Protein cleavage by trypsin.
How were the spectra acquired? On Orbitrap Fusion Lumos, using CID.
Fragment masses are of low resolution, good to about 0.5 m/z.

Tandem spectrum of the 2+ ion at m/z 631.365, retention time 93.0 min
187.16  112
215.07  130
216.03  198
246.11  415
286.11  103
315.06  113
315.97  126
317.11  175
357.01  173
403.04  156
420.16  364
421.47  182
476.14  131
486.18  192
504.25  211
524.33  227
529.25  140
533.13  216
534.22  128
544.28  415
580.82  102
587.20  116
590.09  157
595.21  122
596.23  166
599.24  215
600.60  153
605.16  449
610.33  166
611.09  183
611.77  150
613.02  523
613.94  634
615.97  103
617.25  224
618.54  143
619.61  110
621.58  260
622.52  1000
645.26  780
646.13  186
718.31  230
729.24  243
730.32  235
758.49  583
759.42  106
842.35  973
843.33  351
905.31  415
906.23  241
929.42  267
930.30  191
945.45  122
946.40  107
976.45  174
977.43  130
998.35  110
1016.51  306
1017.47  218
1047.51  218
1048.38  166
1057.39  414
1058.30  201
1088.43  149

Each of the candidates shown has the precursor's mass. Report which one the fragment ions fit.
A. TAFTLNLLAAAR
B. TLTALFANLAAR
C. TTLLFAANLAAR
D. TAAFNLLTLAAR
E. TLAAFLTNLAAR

Best fit: E
Matching b and y ions: 8 for A, 12 for B, 9 for C, 6 for D and 18 for E.

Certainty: 99%
Interpreted peaks:
m/z 622.52: precursor-H2O++
m/z 645.26: y6
m/z 758.49: y7
m/z 544.28: y5
m/z 905.31: y8
m/z 246.11: y2
m/z 1016.51: b10
m/z 906.23: y8 isotope
m/z 718.31: b7
m/z 524.33: y10++
m/z 617.25: b6
m/z 1047.51: y10
m/z 1017.47: b10 isotope
m/z 599.24: b6-H2O
m/z 504.25: b5
m/z 486.18: b5-H2O
m/z 646.13: y6 isotope
m/z 317.11: y3
m/z 976.45: y9
m/z 357.01: b4
m/z 1048.38: y10 isotope
m/z 476.14: a5
m/z 215.07: b2
m/z 977.43: y9 isotope
m/z 945.45: b9
m/z 187.16: a2
m/z 759.42: y7 isotope
m/z 286.11: b3
m/z 580.82: y11++